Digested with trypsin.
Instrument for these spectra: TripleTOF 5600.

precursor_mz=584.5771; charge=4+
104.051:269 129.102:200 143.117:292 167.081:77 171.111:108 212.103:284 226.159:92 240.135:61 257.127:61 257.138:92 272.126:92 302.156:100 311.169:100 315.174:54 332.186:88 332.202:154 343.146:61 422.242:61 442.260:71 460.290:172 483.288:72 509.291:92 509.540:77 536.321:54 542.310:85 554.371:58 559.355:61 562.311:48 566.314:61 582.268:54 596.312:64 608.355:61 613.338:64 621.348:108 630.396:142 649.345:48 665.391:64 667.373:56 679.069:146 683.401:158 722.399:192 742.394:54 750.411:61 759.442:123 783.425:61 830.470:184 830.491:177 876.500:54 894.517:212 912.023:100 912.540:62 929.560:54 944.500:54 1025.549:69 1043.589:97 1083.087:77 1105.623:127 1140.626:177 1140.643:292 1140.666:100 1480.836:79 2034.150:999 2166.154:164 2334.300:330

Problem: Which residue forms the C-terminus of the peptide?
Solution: Lysine, K.

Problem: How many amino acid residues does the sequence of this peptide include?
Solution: 23 residues.

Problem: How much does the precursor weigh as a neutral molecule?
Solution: 2334.279 Da, calculated as (m/z − 1.00728) × 4.

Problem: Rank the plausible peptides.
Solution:
1) GLMPNPKVGTVTPNVAEAVKNAK [very high]

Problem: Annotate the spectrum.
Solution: y20 2034.15 | a2 143.12 | y11 1140.64 | internal PN 212.10 | immonium M 104.05 | y1-H2O 129.10 | y21+++ 722.40 | y8 830.47 | y4 460.29 | y6 630.40 | y7 759.44 | b2 171.11 | y12++ 621.35 | y18++ 912.02 | b3 302.16 | y10 1043.59 | internal AEA 272.13 | y20++++ 509.29 | y15-H2O 1480.84 | y20++++ iso1 509.54 | y21++ 1083.09 | internal MPN 343.15 | y5 559.36 | y18+++ 608.36 | internal PNPKV 536.32 | y11-NH3++ 562.31